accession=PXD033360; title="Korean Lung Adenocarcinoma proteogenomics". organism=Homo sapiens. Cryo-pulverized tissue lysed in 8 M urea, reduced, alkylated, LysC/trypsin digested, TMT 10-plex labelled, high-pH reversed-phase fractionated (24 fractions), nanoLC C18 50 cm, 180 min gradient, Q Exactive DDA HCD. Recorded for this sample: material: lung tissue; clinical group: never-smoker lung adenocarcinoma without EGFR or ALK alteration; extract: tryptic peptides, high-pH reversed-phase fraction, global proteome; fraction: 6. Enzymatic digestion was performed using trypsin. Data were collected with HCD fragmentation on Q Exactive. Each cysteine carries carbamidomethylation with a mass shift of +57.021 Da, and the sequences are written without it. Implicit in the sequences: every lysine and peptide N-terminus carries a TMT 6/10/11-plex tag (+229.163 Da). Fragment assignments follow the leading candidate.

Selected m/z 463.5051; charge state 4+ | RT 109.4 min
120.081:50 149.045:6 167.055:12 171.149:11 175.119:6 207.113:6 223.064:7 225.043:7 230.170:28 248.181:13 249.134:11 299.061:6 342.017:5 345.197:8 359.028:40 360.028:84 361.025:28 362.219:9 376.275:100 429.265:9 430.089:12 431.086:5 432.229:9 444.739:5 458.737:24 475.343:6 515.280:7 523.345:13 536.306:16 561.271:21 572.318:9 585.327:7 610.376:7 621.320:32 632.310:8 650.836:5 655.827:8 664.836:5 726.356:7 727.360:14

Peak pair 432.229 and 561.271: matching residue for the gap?
The difference is 129.042, which corresponds to glutamate (E), residue mass 129.043.

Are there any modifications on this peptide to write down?
None to report.

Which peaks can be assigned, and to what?
376.275 -> y1 | 523.345 -> y2 | 610.376 -> y3 | 345.197 -> b1 | 432.229 -> b2 | 561.271 -> b3 | 632.310 -> b4 | 458.737 -> b6++ | 515.280 -> b7++ | 621.320 -> b9++ | 664.836 -> b10++ | 655.827 -> b10-H2O++ | 120.081 -> immonium F | 230.170 -> intact tag

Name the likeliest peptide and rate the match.
DSEAQRLPDSFK
Probability: 0.99
Also possible: n/a